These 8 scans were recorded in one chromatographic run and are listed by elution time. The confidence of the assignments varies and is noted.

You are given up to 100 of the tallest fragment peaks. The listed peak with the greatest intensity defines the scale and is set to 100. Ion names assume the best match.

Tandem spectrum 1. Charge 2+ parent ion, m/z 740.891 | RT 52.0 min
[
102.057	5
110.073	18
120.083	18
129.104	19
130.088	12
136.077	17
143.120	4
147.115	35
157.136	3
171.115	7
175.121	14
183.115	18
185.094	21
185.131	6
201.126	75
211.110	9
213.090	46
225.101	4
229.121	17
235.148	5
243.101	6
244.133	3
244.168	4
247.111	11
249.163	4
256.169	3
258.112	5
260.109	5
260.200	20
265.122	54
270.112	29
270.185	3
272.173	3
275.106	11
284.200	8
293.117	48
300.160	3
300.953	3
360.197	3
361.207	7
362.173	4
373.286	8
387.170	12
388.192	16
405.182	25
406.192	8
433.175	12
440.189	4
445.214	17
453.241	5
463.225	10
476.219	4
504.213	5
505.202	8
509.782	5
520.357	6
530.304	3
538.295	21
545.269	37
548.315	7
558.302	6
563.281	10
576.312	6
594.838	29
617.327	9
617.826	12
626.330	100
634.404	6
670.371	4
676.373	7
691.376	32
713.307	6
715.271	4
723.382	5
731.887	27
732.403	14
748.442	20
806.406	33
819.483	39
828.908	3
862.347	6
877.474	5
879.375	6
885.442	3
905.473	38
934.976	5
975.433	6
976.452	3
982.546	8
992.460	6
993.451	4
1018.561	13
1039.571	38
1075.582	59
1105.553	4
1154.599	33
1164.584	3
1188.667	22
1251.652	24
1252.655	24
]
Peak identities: 175.121 [y1 +R], 361.207 [y2 +W], 563.281 [y3 +W[+15.9949]], 691.376 [y4 +K], 806.406 [y5 +D], 905.473 [y6 +V], 453.241 [y6^2], 1018.561 [y7 +L], 509.782 [y7^2], 1075.582 [y8 +G], 538.295 [y8^2], 1188.667 [y9 +L], 594.838 [y9^2], 676.373 [y10^2 +Y], 293.117 [b2 +EY], 463.225 [b4 +LG], 576.312 [b5 +L], 545.269 [y3-H2O], 275.106 [b2-H2O], 388.192 [b3-H2O], 445.214 [b4-H2O], 558.302 [b5-H2O], 102.057 [a1], 265.122 [a2], 548.315 [a5], 731.887 [parent-H2O^2], 270.185 [internal GLV], 284.200 [internal LGL], 136.077 [imm. Y]
First choice: EYLGLVDKW[+15.9949]WR
Probability: 65%
Close rivals: EYLGLVDKWW[+15.9949]R (5%)

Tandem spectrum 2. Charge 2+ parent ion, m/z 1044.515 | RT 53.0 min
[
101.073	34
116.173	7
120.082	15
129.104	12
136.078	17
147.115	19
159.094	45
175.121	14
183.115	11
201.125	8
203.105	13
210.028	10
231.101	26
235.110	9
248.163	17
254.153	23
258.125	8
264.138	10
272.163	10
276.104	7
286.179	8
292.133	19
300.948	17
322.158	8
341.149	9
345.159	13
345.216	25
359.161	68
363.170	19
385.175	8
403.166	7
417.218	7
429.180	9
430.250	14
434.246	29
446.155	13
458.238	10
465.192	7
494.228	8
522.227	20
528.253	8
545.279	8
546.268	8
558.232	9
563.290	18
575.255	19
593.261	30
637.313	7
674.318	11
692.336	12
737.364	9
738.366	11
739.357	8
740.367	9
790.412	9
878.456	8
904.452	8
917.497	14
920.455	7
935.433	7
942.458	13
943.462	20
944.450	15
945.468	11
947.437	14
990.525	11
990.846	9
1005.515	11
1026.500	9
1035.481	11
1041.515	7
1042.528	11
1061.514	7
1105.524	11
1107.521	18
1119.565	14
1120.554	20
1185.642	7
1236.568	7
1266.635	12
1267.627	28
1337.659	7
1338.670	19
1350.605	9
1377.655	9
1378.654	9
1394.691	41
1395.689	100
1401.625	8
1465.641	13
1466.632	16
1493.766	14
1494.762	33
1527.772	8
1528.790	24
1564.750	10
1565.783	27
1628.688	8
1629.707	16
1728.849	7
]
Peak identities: 147.115 [y1 +K], 248.163 [y2 +T], 434.246 [y3 +W], 563.290 [y4 +E], 790.412 [y6 +NL], 904.452 [y7 +N], 1005.515 [y8 +T], 1119.565 [y9 +N], 1266.635 [y10 +F], 1337.659 [y11 +A], 1394.691 [y12 +G], 1493.766 [y13 +V], 231.101 [b2 +TE], 359.161 [b3 +Q], 522.227 [b4 +Y], 593.261 [b5 +A], 692.336 [b6 +V], 129.104 [y1-H2O], 417.218 [y3-NH3], 545.279 [y4-H2O], 546.268 [y4-NH3], 1377.655 [y12-NH3], 738.366 [y13-H2O^2], 341.149 [b3-H2O], 575.255 [b5-H2O], 674.318 [b6-H2O], 203.105 [a2], 494.228 [a4], 363.170 [internal QYA], 101.073 [imm. Q], 120.082 [imm. F], 136.078 [imm. Y], 159.094 [imm. W], 1338.670 [y11 13C], 1378.654 [y12-NH3 13C], 1395.689 [y12 13C], 1494.762 [y13 13C]
First choice: TEQYAVGAFNTNNLEWTK as its M+2 isotope
Probability: 90%
Close rivals: TEQYAVGAFN[+0.9840]TNNLEWTK as its M+1 isotope (10%)
Molecular formula: C93H136N24O31; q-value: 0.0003; Order not fixed by the main ion series: T1-E2, N13-L14

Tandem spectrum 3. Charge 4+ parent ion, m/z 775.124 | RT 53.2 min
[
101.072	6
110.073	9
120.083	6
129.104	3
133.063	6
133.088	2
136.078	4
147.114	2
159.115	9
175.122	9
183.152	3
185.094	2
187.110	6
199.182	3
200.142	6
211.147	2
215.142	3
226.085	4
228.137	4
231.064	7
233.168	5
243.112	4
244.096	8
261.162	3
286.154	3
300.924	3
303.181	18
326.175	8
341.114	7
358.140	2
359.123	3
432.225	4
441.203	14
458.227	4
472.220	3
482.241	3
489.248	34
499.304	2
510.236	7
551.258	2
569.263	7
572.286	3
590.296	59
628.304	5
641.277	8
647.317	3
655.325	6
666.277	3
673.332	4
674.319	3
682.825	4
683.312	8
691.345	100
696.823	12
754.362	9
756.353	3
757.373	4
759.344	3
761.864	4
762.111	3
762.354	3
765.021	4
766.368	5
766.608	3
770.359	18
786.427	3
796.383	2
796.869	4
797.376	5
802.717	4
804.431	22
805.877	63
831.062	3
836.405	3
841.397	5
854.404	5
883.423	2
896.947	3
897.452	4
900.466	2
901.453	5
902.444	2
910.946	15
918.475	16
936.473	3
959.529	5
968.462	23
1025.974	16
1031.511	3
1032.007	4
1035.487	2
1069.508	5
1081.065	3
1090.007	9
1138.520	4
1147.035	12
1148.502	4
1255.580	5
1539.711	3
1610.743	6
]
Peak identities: 175.122 [y1 +R], 303.181 [y2 +Q], 432.225 [y3 +E], 489.248 [y4 +G], 590.296 [y5 +T], 691.345 [y6 +T], 804.431 [y7 +L], 918.475 [y8 +N], 187.110 [b2 +SV], 510.236 [b5 +ADH], 641.277 [b6 +M], 754.362 [b7 +L], 841.397 [b8 +S], 1069.508 [b10 +ID], 1255.580 [b12 +AD], 696.823 [b13^2 +H], 1539.711 [b14 +F], 770.359 [b14^2], 1610.743 [b15 +A], 805.877 [b15^2], 854.404 [b16^2 +P], 910.946 [b17^2 +L], 968.462 [b18^2 +D], 1025.974 [b19^2 +D], 1090.007 [b20^2 +Q], 1147.035 [b21^2 +N], 765.021 [b21^3], 802.717 [b22^3 +L], 836.405 [b23^3 +T], 286.154 [y2-NH3], 472.220 [y4-NH3], 572.286 [y5-H2O], 673.332 [y6-H2O], 674.319 [y6-NH3], 786.427 [y7-H2O], 900.466 [y8-H2O], 901.453 [y8-NH3], 936.473 [b9-H2O], 796.869 [b15-H2O^2], 1138.520 [b21-NH3^2], 159.115 [a2], 482.241 [a5], 183.152 [internal PL-CO], 200.142 [internal NL-CO], 211.147 [internal PL], 215.142 [internal LT], 228.137 [internal NL], 231.064 [internal DD], 243.112 [internal QN], 244.096 [internal DQ], 326.175 [internal PLD], 358.140 [internal DQN], 359.123 [internal DDQ], 441.203 [internal PLDD], 569.263 [internal PLDDQ], 683.312 [internal PLDDQN], 101.072 [imm. Q], 110.073 [imm. H], 120.083 [imm. F], 797.376 [b15-H2O^2 13C]
First choice: SVADHMLSIDADHFAPLDDQNLTTGEQR as its M+1 isotope
Probability: 99%
Molecular formula: C130H202N38O48S; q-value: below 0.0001; Order not fixed by the main ion series: S1-V2, A3-H5, I9-D10, A11-D12

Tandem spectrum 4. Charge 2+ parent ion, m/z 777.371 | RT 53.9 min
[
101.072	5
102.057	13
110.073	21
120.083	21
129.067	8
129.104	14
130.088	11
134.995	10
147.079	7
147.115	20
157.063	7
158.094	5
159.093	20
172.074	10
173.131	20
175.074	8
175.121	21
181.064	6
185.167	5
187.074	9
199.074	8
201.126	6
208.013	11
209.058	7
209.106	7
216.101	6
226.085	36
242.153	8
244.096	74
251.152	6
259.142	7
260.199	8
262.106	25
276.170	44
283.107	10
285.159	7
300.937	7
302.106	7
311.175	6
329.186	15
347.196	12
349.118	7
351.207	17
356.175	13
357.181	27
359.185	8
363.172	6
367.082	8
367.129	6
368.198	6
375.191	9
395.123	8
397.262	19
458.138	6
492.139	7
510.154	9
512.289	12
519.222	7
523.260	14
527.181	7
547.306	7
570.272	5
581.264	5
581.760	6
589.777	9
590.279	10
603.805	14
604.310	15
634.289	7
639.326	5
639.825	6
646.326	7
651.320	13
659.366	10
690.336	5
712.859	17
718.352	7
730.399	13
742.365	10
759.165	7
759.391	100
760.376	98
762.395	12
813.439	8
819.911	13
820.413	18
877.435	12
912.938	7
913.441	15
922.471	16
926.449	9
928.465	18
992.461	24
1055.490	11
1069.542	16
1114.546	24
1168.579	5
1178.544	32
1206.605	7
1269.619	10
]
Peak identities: 147.115 [y1 +K], 260.199 [y2 +L], 397.262 [y3 +H], 512.289 [y4 +D], 659.366 [y5 +F], 730.399 [y6 +A], 877.435 [y7 +M[+15.9949]], 992.461 [y8 +D], 1178.544 [y9 +W], 589.777 [y9^2], 646.326 [y10^2 +I], 175.074 [b2 +SS], 262.106 [b3 +S], 375.191 [b4 +I], 129.104 [y1-H2O], 130.088 [y1-NH3], 813.439 [y7-CH4SO], 928.465 [y8-CH4SO], 1114.546 [y9-CH4SO], 581.264 [y9-NH3^2], 157.063 [b2-H2O], 244.096 [b3-H2O], 357.181 [b4-H2O], 147.079 [a2], 347.196 [a4], 110.073 [imm. H], 120.083 [imm. F], 159.093 [imm. W], 581.760 [y9-NH3^2 13C], 590.279 [y9^2 13C]
First choice: SSSIWDM[+15.9949]AFDHLK as its M+1 isotope
Probability: 99%
Molecular formula: C69H101N17O22S; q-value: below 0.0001; Order not fixed by the main ion series: none

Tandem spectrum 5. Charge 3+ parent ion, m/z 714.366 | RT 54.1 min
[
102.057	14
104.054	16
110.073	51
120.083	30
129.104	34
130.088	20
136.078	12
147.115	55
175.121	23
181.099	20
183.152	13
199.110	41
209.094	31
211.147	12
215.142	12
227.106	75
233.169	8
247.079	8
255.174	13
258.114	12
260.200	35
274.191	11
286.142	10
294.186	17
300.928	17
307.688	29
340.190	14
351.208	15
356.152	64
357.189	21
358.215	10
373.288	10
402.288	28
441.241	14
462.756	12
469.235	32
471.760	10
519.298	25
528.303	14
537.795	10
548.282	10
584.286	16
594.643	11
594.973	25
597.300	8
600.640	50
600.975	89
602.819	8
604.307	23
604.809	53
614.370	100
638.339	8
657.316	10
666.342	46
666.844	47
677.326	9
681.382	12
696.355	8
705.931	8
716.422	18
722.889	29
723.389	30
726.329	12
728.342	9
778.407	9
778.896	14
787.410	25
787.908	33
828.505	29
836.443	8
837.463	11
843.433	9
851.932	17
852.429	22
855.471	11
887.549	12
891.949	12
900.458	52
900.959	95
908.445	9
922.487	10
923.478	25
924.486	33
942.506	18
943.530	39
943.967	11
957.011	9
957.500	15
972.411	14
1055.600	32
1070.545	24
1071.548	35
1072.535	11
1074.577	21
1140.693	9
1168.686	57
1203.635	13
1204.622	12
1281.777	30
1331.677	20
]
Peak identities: 175.121 [y1 +R], 274.191 [y2 +V], 402.288 [y3 +K], 614.370 [y5 +PD], 307.688 [y5^2], 358.215 [y6^2 +T], 828.505 [y7 +L], 943.530 [y8 +D], 1074.577 [y9 +M], 537.795 [y9^2], 1331.677 [y12 +GAE], 666.342 [y12^2], 722.889 [y13^2 +I], 787.410 [y14^2 +E], 851.932 [y15^2 +E], 900.458 [y16^2 +P], 600.640 [y16^3], 638.339 [y17^3 +L], 227.106 [b2 +EP], 340.190 [b3 +L], 778.407 [y14-H2O^2], 778.896 [y14-NH3^2], 891.949 [y16-NH3^2], 209.094 [b2-H2O], 548.282 [b5-H2O], 677.326 [b6-H2O], 102.057 [a1], 199.110 [a2], 258.114 [internal GAE], 356.152 [internal PEE], 469.235 [internal LPEE], 597.300 [internal PEEIGA], 104.054 [imm. M], 600.975 [y16^3 13C], 666.844 [y12^2 13C], 723.389 [y13^2 13C], 787.908 [y14^2 13C], 852.429 [y15^2 13C], 900.959 [y16^2 13C]
First choice: EPLPEEIGAEMDLTPDKVR as its M+2 isotope
Probability: 99%
Molecular formula: C92H151N23O33S; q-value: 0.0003; Order not fixed by the main ion series: E1-P2, G8-E10, P15-D16

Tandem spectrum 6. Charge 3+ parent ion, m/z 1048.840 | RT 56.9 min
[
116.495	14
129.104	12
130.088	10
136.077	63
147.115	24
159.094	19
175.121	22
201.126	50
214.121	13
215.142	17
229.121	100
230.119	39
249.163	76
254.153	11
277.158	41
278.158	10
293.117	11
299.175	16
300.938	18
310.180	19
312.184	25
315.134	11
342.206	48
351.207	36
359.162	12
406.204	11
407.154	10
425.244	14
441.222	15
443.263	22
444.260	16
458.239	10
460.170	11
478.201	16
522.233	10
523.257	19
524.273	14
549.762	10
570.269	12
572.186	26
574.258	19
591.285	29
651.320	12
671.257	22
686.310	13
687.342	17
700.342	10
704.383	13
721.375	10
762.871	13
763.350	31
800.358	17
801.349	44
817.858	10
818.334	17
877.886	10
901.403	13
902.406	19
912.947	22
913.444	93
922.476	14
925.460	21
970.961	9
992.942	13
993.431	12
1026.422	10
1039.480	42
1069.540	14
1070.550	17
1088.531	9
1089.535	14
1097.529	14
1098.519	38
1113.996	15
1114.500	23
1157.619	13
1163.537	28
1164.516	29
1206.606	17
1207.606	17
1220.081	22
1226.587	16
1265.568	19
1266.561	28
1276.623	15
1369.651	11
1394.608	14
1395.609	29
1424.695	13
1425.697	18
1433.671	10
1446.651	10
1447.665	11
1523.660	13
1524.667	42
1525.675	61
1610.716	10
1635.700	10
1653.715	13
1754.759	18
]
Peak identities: 175.121 [y1 +R], 312.184 [y2 +H], 686.310 [y5 +EMN], 801.349 [y6 +N[+0.9840]], 1098.519 [y9 +PTV], 549.762 [y9^2], 1226.587 [y10 +Q], 1525.675 [y13 +PSD], 763.350 [y13^2], 1754.759 [y15 +ND], 877.886 [y15^2], 992.942 [y17^2 +TE], 1113.996 [y19^2 +EI], 1163.537 [y20^2 +V], 1220.081 [y21^2 +L], 1276.623 [y22^2 +L], 1433.671 [y25^2 +ENA], 277.158 [b2 +IY], 406.204 [b3 +E], 591.285 [b5 +NA], 704.383 [b6 +L], 1424.695 [y25-H2O^2], 574.258 [b5-NH3], 687.342 [b6-NH3], 249.163 [a2], 299.175 [internal NAL], 315.134 [internal ENA], 342.206 [internal LVE], 460.170 [internal TEND], 478.201 [internal YENA], 136.077 [imm. Y], 1114.500 [y19^2 13C]
First choice: IYENALLVEITENDPSDQPTVN[+0.9840]EMNHR as its M+2 isotope
Probability: 85%
Molecular formula: C133H208N36O50S; Order not fixed by the main ion series: I1-Y2, N4-A5, E9-I10, T11-E12, N13-D14, P15-D17, P19-V21, E23-N25

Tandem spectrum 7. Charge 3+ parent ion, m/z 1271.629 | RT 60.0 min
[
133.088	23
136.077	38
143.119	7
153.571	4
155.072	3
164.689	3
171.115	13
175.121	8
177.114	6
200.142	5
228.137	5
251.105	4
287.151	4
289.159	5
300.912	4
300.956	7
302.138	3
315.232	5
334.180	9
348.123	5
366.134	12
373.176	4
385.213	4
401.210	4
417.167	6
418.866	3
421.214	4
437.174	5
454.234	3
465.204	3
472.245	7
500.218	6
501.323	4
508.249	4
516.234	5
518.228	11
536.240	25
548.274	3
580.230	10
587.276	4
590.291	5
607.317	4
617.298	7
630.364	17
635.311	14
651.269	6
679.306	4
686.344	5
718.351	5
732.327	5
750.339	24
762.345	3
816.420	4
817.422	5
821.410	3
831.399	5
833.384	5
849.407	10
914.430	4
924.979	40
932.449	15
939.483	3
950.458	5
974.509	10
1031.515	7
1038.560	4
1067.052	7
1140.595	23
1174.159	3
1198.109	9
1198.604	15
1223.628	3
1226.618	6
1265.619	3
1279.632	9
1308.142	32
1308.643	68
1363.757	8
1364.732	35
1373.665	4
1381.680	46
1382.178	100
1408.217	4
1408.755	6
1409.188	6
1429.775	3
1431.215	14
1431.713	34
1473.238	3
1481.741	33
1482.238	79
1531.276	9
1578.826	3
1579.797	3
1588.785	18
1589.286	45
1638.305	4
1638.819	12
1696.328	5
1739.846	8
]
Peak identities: 175.121 [y1 +R], 501.323 [y4 +QVV], 630.364 [y5 +E], 1481.741 [y12], 924.979 [y15^2 +PNR], 974.509 [y16^2 +V], 1067.052 [y18^2 +GQ], 1140.595 [y19^2 +F], 1198.109 [y20^2 +D], 1279.632 [y21^2 +Y], 1308.142 [y22^2 +G], 1381.680 [y23^2 +F], 1431.215 [y24^2 +V], 1531.276 [y26^2 +VT], 1588.785 [y27^2 +D], 171.115 [b2 +VA], 334.180 [b3 +Y], 421.214 [b4 +S], 536.240 [b5 +D], 635.311 [b6 +V], 750.339 [b7 +D], 849.407 [b8 +V], 950.458 [b9 +T], 1473.238 [y25-NH3^2], 1579.797 [y27-H2O^2], 518.228 [b5-H2O], 617.298 [b6-H2O], 732.327 [b7-H2O], 831.399 [b8-H2O], 932.449 [b9-H2O], 1031.515 [b10-H2O], 143.119 [a2], 508.249 [a5], 607.317 [a6], 821.410 [a8], 200.142 [internal QV-CO], 228.137 [internal QV], 251.105 [internal YS], 302.138 [internal SDV], 348.123 [internal YSD-H2O], 366.134 [internal YSD], 417.167 [internal SDVD], 437.174 [internal AYSD], 465.204 [internal YSDV], 136.077 [imm. Y], 1198.604 [y20^2 13C], 1308.643 [y22^2 13C], 1382.178 [y23^2 13C], 1431.713 [y24^2 13C], 1589.286 [y27^2 13C]
First choice: VAYSDVDVTVFGYDFGQVPNRPLYYEADEQVVR as its M+2 isotope
Probability: 80%
Close rivals: VAYSDVDVTVFGYDFGQ[+0.9840]VPNRPLYYEADEQVVR as its M+1 isotope (20%)

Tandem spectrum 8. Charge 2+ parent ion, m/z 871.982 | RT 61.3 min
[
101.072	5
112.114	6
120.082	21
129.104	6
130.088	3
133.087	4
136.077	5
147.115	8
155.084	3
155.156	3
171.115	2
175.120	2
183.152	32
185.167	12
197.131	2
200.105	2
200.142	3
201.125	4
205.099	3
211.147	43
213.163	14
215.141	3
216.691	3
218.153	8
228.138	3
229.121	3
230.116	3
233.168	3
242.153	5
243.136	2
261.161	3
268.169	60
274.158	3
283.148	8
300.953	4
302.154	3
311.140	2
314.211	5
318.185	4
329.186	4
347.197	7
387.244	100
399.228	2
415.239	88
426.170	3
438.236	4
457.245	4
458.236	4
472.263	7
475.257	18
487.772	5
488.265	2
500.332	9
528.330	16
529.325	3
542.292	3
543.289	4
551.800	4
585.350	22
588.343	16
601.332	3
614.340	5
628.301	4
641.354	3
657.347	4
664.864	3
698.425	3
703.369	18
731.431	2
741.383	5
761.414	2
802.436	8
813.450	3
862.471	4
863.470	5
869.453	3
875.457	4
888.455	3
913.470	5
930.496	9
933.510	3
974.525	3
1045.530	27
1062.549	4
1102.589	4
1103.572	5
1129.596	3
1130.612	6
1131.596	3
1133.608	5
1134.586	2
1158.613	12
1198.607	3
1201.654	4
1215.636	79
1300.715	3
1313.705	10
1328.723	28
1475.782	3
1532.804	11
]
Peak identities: 147.115 [y1 +K], 218.153 [y2 +A], 347.197 [y3 +E], 475.257 [y4 +Q], 588.343 [y5 +I], 703.369 [y6 +D], 802.436 [y7 +V], 930.496 [y8 +Q], 1045.530 [y9 +D], 1158.613 [y10 +L], 1215.636 [y11 +G], 1328.723 [y12 +I], 664.864 [y12^2], 1475.782 [y13 +F], 1532.804 [y14 +G], 211.147 [b2 +[+26.0157]-LA], 268.169 [b3 +G], 415.239 [b4 +F], 528.330 [b5 +I], 585.350 [b6 +G], 698.425 [b7 +L], 129.104 [y1-H2O], 130.088 [y1-NH3], 200.142 [y2-H2O], 201.125 [y2-NH3], 329.186 [y3-H2O], 457.245 [y4-H2O], 913.470 [y8-NH3], 1198.607 [y11-NH3], 112.114 [a1], 183.152 [a2], 387.244 [a4], 500.332 [a5], 863.470 [parent-NH3^2], 171.115 [internal IG], 205.099 [internal GF], 228.138 [internal QV], 229.121 [internal LD], 233.168 [internal FI-CO], 242.153 [internal IQ], 261.161 [internal FI], 318.185 [internal GFI], 399.228 [internal IGLD], 101.072 [imm. Q], 120.082 [imm. F]
First choice: [+26.0157]-LAGFIGLDQVDIQEAK
Probability: 90%
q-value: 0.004; Order not fixed by the main ion series: L1-A2

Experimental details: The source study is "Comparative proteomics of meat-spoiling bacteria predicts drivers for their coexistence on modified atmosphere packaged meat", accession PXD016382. The sample: material: bacterial cells; medium: meat simulation medium; time: exponential growth phase. Enzyme: trypsin. Spectra were recorded on Q Exactive HF-X using HCD fragmentation.